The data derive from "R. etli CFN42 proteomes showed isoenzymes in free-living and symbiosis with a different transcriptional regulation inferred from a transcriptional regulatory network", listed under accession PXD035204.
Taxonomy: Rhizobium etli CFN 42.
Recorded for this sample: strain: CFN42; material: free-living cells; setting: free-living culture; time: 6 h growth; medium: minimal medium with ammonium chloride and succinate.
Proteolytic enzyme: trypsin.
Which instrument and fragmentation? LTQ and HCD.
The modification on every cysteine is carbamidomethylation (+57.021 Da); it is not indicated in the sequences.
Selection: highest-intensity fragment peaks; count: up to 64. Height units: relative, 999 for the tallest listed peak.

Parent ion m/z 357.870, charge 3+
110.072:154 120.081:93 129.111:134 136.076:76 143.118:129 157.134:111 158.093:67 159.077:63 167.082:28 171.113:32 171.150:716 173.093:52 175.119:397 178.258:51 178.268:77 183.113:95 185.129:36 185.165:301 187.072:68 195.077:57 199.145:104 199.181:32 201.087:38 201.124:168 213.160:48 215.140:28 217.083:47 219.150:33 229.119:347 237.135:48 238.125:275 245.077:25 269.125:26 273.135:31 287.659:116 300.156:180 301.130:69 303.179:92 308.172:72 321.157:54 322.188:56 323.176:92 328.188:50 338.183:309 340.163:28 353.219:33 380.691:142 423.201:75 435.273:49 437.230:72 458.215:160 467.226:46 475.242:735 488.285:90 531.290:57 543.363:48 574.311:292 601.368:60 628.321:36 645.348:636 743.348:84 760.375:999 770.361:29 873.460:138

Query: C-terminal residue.
Arginine, written R.

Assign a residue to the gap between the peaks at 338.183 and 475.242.
The gap comes to 137.059. The residue that fits is histidine (H), residue mass 137.059.

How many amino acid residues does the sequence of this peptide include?
9 amino acid residues.

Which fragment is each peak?
ion	m/z
y1	175.119
y2	338.183
y3	475.242
y3++	238.125
y4	574.311
y4++	287.659
y5	645.348
y5++	323.176
y6	760.375
y6++	380.691
y7	873.460
y7++	437.230
b2	199.145
y1-NH3	158.093
y2-NH3	321.157
y3-NH3	458.215
y5-NH3	628.321
y6-NH3	743.348
a2	171.150
int AV-CO	143.118
int DA-CO	159.077
int AV	171.113
int VL-CO	185.165
int DA	187.072
int LD-CO	201.124
int VL	213.160
int LD	229.119
int VH	237.135
int HY-CO	273.135
int LDA	300.156
int HY	301.130
int AVH	308.172
int VLD	328.188
int DAVH	423.201
immonium H	110.072
immonium Y	136.076

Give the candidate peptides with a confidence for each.
1) VVLDAVHYR 99%